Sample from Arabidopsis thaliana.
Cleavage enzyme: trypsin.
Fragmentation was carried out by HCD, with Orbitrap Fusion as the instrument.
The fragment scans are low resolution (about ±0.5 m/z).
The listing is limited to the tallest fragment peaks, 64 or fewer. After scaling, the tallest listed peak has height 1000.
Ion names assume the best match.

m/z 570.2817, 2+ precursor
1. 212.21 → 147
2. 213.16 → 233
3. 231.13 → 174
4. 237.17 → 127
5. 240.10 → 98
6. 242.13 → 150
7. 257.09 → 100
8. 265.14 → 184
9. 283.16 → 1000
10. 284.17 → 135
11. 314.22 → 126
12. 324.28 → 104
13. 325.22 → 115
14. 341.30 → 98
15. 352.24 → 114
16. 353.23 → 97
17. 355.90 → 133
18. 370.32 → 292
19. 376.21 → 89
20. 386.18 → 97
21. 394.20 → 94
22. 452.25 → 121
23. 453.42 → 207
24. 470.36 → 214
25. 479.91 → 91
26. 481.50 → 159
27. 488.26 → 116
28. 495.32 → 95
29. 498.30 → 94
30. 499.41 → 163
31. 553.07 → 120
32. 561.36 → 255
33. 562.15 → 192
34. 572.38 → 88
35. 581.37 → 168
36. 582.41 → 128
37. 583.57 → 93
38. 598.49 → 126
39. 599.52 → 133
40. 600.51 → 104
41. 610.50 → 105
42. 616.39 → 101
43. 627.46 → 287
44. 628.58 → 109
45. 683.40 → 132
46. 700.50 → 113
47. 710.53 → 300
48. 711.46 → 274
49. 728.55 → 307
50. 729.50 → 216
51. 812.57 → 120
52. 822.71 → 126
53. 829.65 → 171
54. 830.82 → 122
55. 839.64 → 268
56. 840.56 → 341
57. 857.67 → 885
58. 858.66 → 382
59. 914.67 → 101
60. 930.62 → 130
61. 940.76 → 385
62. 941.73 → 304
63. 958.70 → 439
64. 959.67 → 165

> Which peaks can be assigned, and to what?
b2 = 242.13, y2 = 283.16, b3-H2O = 352.24, b3 = 370.32, b4 = 498.30, p-H2O++ = 561.36, b5-NH3 = 610.50, b5 = 627.46, b5 M+1 = 628.58, b6-H2O = 710.53, b6 = 728.55, b7-H2O = 839.64, b7-NH3 = 840.56, b7 = 857.67, b7 M+1 = 858.66, b8 = 958.70, b8 M+1 = 959.67

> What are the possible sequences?
KIQQETETY
Estimated probability: 99%